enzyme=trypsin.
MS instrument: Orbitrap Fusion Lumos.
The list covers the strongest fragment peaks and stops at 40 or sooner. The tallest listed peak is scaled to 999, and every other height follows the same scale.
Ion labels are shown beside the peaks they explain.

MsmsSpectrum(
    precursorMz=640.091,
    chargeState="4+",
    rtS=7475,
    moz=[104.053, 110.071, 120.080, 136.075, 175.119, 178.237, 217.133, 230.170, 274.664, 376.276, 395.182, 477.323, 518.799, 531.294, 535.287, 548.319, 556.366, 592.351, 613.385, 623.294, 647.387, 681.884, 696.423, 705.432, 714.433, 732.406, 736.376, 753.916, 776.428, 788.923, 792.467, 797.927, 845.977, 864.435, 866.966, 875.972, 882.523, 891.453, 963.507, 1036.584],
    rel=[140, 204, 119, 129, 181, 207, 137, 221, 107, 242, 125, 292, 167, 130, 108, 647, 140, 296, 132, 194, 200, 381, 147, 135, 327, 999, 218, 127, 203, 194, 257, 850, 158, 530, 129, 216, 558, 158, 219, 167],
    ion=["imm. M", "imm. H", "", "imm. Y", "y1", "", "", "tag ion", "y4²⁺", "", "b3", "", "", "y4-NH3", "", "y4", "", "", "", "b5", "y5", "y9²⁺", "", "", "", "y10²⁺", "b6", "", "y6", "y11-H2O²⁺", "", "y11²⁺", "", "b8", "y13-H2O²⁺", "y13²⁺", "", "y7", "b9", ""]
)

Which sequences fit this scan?
WAHLDIAGVMTNK(tmt)DEVPYLR
ID confidence: firm

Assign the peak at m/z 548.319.
Peak m/z 548.319 -> y4: the last 4 residues (PYLR), charge 1+.